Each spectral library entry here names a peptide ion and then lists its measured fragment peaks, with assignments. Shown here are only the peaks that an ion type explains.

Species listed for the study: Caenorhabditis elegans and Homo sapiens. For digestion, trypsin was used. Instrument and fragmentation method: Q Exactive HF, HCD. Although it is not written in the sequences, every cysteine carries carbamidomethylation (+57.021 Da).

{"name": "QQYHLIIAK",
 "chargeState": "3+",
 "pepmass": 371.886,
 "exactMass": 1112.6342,
 "ions": {"84.05": [29, "imm(Q-NH3)"], "84.08": [35, "imm(K-NH3)"], "86.10": [100, "imm(L/I)"], "101.07": [7, "a1"], "110.07": [28, "imm(H)"], "129.10": [40, "y1-H2O"], "130.09": [33, "y1-NH3"], "136.08": [25, "imm(Y)"], "147.11": [46, "y1"], "199.18": [14, "internal LI-CO"], "200.14": [6, "y2-H2O"], "201.12": [7, "y2-NH3"], "218.15": [33, "y2"], "227.18": [10, "internal LI"], "239.11": [6, "b2-H2O"], "240.10": [6, "b2-NH3"], "270.12": [7, "b4-H2O 2+"], "301.13": [9, "internal YH"], "326.66": [7, "b5-H2O 2+"], "331.23": [14, "y3"], "347.73": [9, "y6 2+"], "414.21": [6, "internal YHL"], "444.32": [7, "y4"], "539.24": [9, "b4-H2O"], "540.22": [10, "b4-NH3"], "653.31": [7, "b5-NH3"]}}
Estimated confidence: confident, 99%

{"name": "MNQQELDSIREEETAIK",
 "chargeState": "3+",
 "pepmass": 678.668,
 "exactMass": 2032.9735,
 "ions": {"147.11": [100, "y1"], "201.12": [22, "internal SI"], "229.06": [34, "b2-NH3"], "229.12": [19, "internal LD"], "243.11": [21, "internal NQ"], "246.09": [54, "b2"], "260.20": [51, "y2"], "357.12": [24, "b3-NH3"], "374.15": [20, "b3"], "432.28": [23, "y4"], "588.32": [39, "y10 2+"], "645.83": [36, "y11 2+"], "702.38": [46, "y12 2+"], "757.88": [18, "y13-H2O 2+"], "766.90": [54, "y13 2+"], "821.91": [15, "y14-H2O 2+"], "822.41": [32, "y14-NH3 2+"], "830.92": [39, "y14 2+"], "886.44": [42, "y15-NH3 2+"], "894.96": [21, "y15 2+"], "951.97": [19, "y16 2+"]}}
Estimated confidence: confident, 99%

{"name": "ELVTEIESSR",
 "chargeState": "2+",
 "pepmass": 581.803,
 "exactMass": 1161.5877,
 "ions": {"84.05": [20, "imm(E-H2O)"], "86.10": [100, "imm(L/I)"], "102.06": [26, "a1"], "173.13": [23, "internal VT-CO"], "175.12": [24, "y1"], "183.11": [12, "internal VT-H2O"], "201.12": [24, "internal VT"], "203.10": [9, "internal TE-CO"], "215.14": [56, "a2"], "225.12": [10, "b2-H2O"], "231.10": [13, "internal TE"], "243.13": [36, "b2"], "349.18": [9, "y3"], "478.23": [12, "y4"], "591.31": [25, "y5"], "720.35": [17, "y6"], "821.40": [40, "y7"], "920.47": [19, "y8"]}}
Estimated confidence: confident, 99%

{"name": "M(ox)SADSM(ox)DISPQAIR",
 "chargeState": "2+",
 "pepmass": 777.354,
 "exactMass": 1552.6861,
 "ions": {"171.08": [16, "b2-CH4SO"], "175.12": [43, "y1"], "207.08": [23, "a2"], "235.07": [74, "b2"], "242.11": [13, "b3-CH4SO"], "288.20": [13, "y2"], "306.11": [31, "b3"], "316.15": [48, "internal DIS"], "359.24": [17, "y3"], "421.14": [17, "b4"], "584.35": [70, "y5"], "671.39": [100, "y6"], "784.47": [37, "y7"], "899.50": [40, "y8"], "1046.53": [11, "y9"], "1069.56": [26, "y10-CH4SO"], "1133.57": [14, "y10"], "1248.59": [17, "y11"], "1319.61": [13, "y12"]}}
Estimated confidence: confident, 99%

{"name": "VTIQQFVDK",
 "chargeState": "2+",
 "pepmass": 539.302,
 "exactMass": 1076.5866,
 "ions": {"84.04": [6, "imm(Q-NH3)"], "84.08": [7, "imm(K-NH3)"], "86.10": [100, "imm(L/I)"], "101.07": [16, "imm(Q)"], "120.08": [10, "imm(F)"], "129.10": [11, "y1-H2O"], "147.11": [23, "y1"], "173.13": [75, "a2"], "183.11": [22, "b2-H2O"], "187.14": [60, "internal TI-CO"], "201.12": [47, "b2"], "215.14": [15, "internal TI"], "242.15": [17, "internal IQ"], "248.14": [6, "internal QF-CO"], "257.12": [14, "internal QQ"], "262.14": [35, "y2"], "276.13": [7, "internal QF"], "296.20": [11, "b3-H2O"], "343.20": [7, "y3-H2O"], "361.21": [19, "y3"], "370.21": [11, "internal IQQ"], "375.20": [8, "internal QFV"], "404.19": [10, "internal QQF"], "490.23": [7, "internal QFVD"], "508.28": [29, "y4"], "618.32": [12, "y5-H2O"], "619.31": [16, "y5-NH3"], "636.34": [21, "y5"], "746.39": [13, "y6-H2O"], "747.37": [35, "y6-NH3"], "764.39": [33, "y6"], "877.48": [26, "y7"], "978.53": [20, "y8"]}}
Estimated confidence: confident, 99%

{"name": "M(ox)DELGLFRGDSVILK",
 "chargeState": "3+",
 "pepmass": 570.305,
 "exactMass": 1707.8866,
 "ions": {"120.08": [24, "imm(F)"], "129.10": [73, "y1-H2O"], "130.09": [61, "y1-NH3"], "147.11": [100, "y1"], "199.07": [22, "b2-CH4SO"], "242.18": [15, "y2-H2O"], "260.20": [75, "y2"], "263.07": [35, "b2"], "328.11": [21, "b3-CH4SO"], "373.28": [11, "y3"], "392.11": [26, "b3"], "517.80": [12, "y9 2+"], "574.34": [9, "y10 2+"], "602.86": [52, "y11 2+"], "659.40": [28, "y12 2+"], "723.92": [15, "y13 2+"]}}
Estimated confidence: confident, 99%